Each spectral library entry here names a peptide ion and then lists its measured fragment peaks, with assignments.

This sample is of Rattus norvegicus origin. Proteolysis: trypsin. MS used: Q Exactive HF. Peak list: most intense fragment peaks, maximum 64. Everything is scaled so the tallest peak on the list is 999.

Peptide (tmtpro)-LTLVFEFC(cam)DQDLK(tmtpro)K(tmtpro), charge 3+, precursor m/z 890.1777
110.071 79
120.081 238 immonium F
136.076 69
175.119 55
230.170 159
232.177 73
233.180 125
305.214 233 cleaved tag
323.225 119
348.257 104
388.288 83
390.304 135 a1+
418.299 407 b1+
451.320 322 y1+
519.346 176 b2+
548.374 64
604.435 46 a3+
614.419 52 b3-H2O+
632.430 300 b3+
731.499 403 b4+
836.570 94
840.583 66
878.566 178 b5+
883.621 118 y2+
909.524 49
996.706 241 y3+
1007.611 238 b6+
1065.644 62
1079.658 130
1111.735 93 y4+
1154.677 76 b7+
1222.768 51 y5-NH3+
1239.791 201 y5+
1246.191 103
1361.807 230
1429.736 119 b9+
1465.886 71
1500.784 43
1504.792 63
1514.850 97 y7+
1536.923 61
1618.969 95
1622.982 140
1633.830 42
1661.918 129 y8+
1672.817 90 b11+
1777.897 81
1781.905 48
1790.962 84 y9+
1876.960 50
1938.031 147 y10+
2037.096 68 y11+
2150.181 43 y12+
2218.208 93 b13+
2235.215 47
2251.224 88 y13+
2348.248 69
2357.276 44
2364.315 58
2437.355 78
2508.389 910
2512.402 584
2650.509 97
2668.520 999 p+
Probability correct: 0.99

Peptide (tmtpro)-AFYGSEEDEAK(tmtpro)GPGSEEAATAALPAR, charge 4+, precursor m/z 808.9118
110.071 386
136.076 448 immonium Y
155.081 224 int(GP)
173.092 158 int(AT)
175.119 592 y1+
199.071 152 int(SE-H2O)
217.082 208 int(SE)
230.170 461
232.177 163
233.180 350
245.077 152 int(ED)
274.188 619
305.214 999 cleaved tag
323.225 460
326.182 489 y3-NH3+
343.209 586 y3+
348.257 209 a1+
376.252 546 b1+
388.288 847
418.299 151
451.320 620
456.293 327 y4+
461.305 132
490.332 126 int(K(tmtpro)G)
504.346 176 int(AK(tmtpro))
523.320 968 b2+
527.330 741 y5+
565.363 413
598.366 697 y6+
620.357 165
633.393 125 int(EAK(tmtpro))
658.389 190 a3+
686.383 691 b3+
699.415 960 y7+
743.405 805 b4+
770.453 756 y8+
792.461 149
812.426 484 b5-H2O+
827.440 147
830.437 518 b5+
841.491 594 y9+
941.470 191 b6-H2O+
959.479 470 b6+
970.533 408 y10+
1060.553 123
1088.521 222 b7+
1099.575 267 y11+
1132.605 384
1145.589 320
1186.612 133 y12+
1203.549 344 b8+
1243.630 156 y13+
1279.752 150
1332.589 171 b9+
1340.681 238 y14+
1397.702 409 y15+
1403.634 139 b10+
1456.777 671
1458.799 233
1807.938 273 a11+
1830.006 162 y16+
1835.932 864 b11+
1874.944 131 b12-H2O+
1892.951 449 b12+
Probability correct: 0.99

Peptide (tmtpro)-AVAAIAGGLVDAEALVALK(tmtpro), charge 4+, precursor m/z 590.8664
120.081 39
136.076 15
143.118 20 int(VA-CO)
157.133 36 int(AI-CO)
171.113 21 int(VA)
185.128 23 int(AI)
186.087 14 int(AGG)
187.071 15 int(DA)
201.087 23 int(AE)
228.134 21 int(GGL)
230.170 23
233.180 15
271.177 19
272.124 20 int(AEA)
299.171 20 int(IAGG)
305.214 31 cleaved tag
316.114 27 int(DAE)
323.225 14
348.257 63 a1+
376.251 41 b1+
385.208 18 int(GLVD)
387.151 48 int(DAEA)
388.289 15
398.240 14
442.229 21
451.320 428 y1+
475.320 96 b2+
486.219 18
500.235 33
513.267 22
546.357 323 b3+
564.404 339 y2+
588.404 27
599.303 31
604.363 18
616.391 29
617.394 999 b4+
635.441 374 y3+
656.326 15
670.340 17
675.399 49
695.337 17
713.346 42
730.478 325 b5+
732.454 17
734.509 173 y4+
735.439 58
784.382 39
788.482 15
801.516 150 b6+
826.431 33
847.593 56 y5+
858.535 116 b7+
864.482 21
865.483 63
897.467 35
912.587 45
915.558 269 b8+
918.630 41 y6+
996.527 31
1028.642 122 b9+
1047.672 15 y7+
1127.713 60 b10+
1180.692 27
Probability correct: 0.99

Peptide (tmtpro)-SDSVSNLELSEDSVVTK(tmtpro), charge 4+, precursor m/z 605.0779
110.071 424
120.081 144
136.076 159
155.081 66
156.077 240
173.128 94
175.119 125
201.123 118
202.082 74
215.139 70
217.082 135
230.170 161
233.180 105
241.082 67
243.134 90
258.091 103
305.215 277 cleaved tag
312.155 65
323.225 195
332.109 87 int(SED)
348.257 97
388.288 111
418.299 108
440.283 408
451.320 999 y1+
465.245 476
487.297 107
507.274 151 b2+
521.289 67
538.352 434
550.389 75
552.368 837 y2+
576.295 135 b3-H2O+
578.331 73
581.362 73
590.312 73
594.310 355 b3+
600.383 143
608.321 235
635.405 925
651.437 368 y3+
665.378 104 a4+
675.365 71 b4-H2O+
693.374 340 b4+
707.370 126
723.330 411
731.424 139
746.438 101
762.395 320 b5-H2O+
764.448 74
780.407 226 b5+
823.396 113
851.389 362
876.438 132 b6-H2O+
894.448 472 b6+
1007.534 254 b7+
1021.457 73
1118.470 84
1121.614 69
1136.485 87
1136.575 193 b8+
1154.495 136
1225.534 105
1387.742 82
Probability correct: 0.99